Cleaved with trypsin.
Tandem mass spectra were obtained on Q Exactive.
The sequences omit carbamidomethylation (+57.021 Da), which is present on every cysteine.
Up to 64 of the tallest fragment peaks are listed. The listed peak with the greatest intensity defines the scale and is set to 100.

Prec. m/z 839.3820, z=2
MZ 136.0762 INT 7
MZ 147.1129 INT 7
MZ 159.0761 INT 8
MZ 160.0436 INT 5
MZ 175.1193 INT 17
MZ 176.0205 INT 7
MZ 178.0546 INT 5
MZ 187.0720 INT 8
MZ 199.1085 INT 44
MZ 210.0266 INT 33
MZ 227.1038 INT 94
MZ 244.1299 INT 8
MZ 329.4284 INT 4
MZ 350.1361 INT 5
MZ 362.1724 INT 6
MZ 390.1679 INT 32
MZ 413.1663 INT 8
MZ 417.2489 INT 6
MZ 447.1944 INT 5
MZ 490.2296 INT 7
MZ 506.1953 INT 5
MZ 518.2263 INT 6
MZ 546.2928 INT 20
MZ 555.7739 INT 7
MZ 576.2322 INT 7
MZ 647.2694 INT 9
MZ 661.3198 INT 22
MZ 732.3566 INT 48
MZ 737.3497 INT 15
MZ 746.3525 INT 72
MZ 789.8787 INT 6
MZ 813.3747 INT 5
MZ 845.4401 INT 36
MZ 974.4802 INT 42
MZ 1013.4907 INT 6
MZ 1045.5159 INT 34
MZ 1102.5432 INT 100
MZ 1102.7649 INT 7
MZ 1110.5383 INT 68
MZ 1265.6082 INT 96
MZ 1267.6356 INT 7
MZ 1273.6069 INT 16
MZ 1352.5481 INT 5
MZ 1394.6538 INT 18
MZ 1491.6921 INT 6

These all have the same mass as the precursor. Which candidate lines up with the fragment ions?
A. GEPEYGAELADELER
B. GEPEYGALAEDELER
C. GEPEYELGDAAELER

Final answer: A, GEPEYGAELADELER. For the b and y ions, the match counts are 16 for A, 14 for B and 11 for C.

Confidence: almost certain
Annotated peaks: immonium Y (136.0762); a(2) (159.0761); y(1) (175.1193); b(2) (187.0720); internal EP-CO (199.1085); internal EP (227.1038); internal EYG (350.1361); internal PEY (390.1679); b(4) (413.1663); y(3) (417.2489); internal PEYGA (518.2263); y(4) (546.2928); b(5) (576.2322); internal PEYGAE (647.2694); y(5) (661.3198); y(6) (732.3566); y(13)-H2O^2 (737.3497); y(13)^2 (746.3525); y(7) (845.4401); y(8) (974.4802); y(9) (1045.5159); y(10) (1102.5432); y(11) (1265.6082); y(12) (1394.6538); y(13) (1491.6921)